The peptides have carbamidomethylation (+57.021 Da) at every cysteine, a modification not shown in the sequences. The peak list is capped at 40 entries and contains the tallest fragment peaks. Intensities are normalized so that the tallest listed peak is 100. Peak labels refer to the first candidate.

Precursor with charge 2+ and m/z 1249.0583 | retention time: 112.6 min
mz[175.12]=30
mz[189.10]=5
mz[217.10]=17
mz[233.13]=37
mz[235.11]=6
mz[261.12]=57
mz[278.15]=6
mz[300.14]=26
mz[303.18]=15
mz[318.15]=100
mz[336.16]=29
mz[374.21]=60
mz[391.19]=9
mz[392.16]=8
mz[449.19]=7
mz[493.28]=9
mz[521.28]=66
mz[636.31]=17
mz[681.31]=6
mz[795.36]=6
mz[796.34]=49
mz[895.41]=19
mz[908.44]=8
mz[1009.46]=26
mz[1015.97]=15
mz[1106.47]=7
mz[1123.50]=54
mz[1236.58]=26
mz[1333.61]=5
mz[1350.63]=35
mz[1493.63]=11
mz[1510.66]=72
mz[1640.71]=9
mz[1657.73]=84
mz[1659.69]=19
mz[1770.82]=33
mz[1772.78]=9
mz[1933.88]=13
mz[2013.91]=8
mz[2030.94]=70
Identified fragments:
m/z 175.12: y1 +R
m/z 303.18: y2 +Q
m/z 521.28: y4 +FA
m/z 636.31: y5 +D
m/z 796.34: y6 +C
m/z 895.41: y7 +V
m/z 1009.46: y8 +N
m/z 1123.50: y9 +N
m/z 1236.58: y10 +L
m/z 1350.63: y11 +N
m/z 1510.66: y12 +C
m/z 1657.73: y13 +F
m/z 1770.82: y14 +L
m/z 1933.88: y15 +Y
m/z 2030.94: y16 +P
m/z 1015.97: y16^2+
m/z 235.11: b2 +FS
m/z 336.16: b3 +T
m/z 1106.47: y9-NH3
m/z 1333.61: y11-NH3
m/z 1493.63: y12-NH3
m/z 1640.71: y13-NH3
m/z 2013.91: y16-NH3
m/z 217.10: b2-H2O
m/z 318.15: b3-H2O
m/z 449.19: b4-H2O
m/z 233.13: internal-PY-CO
m/z 261.12: internal-PY
m/z 374.21: internal-PYL
m/z 681.31: internal-PYLFC
m/z 795.36: internal-PYLFCN
Best hit: FSTMPYLFCNLNNVCDFAQR
Estimated probability: 99%
Next best: none
Mods: only the fixed ones | Formula: C110H161N29O32S3 | Bond coverage: 17 of 19 | Organism: Bombyx mori | Observed mass: 2496.102 Da

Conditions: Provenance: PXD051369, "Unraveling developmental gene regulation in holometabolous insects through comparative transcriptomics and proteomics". The sample originates from Bombyx mori. Conditions of this sample: material: whole animal; time: pupa, day 3 post-pupation; stage: pupa. Digestion: trypsin. Spectra were acquired by HCD fragmentation; the instrument was Orbitrap Exploris 480.